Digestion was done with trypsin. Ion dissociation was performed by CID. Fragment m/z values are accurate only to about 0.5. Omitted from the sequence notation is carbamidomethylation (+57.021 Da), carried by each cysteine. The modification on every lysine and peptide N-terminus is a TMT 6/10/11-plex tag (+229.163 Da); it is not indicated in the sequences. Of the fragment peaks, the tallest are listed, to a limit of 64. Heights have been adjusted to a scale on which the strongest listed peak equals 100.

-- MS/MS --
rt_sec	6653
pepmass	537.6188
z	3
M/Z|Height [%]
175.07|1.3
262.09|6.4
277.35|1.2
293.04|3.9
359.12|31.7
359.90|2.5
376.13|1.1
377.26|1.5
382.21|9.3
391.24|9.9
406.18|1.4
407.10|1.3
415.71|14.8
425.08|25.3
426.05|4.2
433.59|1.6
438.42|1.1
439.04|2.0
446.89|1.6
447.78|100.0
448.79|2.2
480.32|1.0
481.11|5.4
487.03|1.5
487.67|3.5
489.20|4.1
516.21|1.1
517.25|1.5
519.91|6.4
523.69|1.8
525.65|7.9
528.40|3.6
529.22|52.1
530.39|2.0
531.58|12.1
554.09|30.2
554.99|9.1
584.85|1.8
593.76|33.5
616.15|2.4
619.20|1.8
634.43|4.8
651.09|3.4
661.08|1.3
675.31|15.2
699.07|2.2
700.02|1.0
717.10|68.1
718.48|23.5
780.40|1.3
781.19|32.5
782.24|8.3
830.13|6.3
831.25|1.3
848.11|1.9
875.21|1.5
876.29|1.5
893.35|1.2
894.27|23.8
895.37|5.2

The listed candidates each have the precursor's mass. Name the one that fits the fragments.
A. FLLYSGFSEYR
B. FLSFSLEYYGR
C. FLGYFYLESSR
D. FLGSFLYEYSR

Answer: D
Match counts for b and y ions: 4 for A, 2 for B, 3 for C and 14 for D.

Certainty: almost certain, 99%
Peak labels: 262.09 is y2 +SR, 425.08 is y3 +Y, 554.09 is y4 +E, 717.10 is y5 +Y, 359.12 is y5²⁺, 830.13 is y6 +L, 415.71 is y6²⁺, 489.20 is y7²⁺ +F, 634.43 is b4, 781.19 is b5 +F, 391.24 is b5²⁺, 894.27 is b6 +L, 447.78 is b6²⁺, 529.22 is b7²⁺ +Y, 593.76 is b8²⁺ +E, 675.31 is b9²⁺ +Y, 718.48 is b10²⁺ +S, 699.07 is y5-H2O, 616.15 is b4-H2O, 382.21 is b5-H2O²⁺, 531.58 is prec-H2O³⁺, 426.05 is y3 M+1, 554.99 is y4 M+1, 700.02 is y5-H2O M+1, 782.24 is b5 M+1, 831.25 is y6 M+1, 895.37 is b6 M+1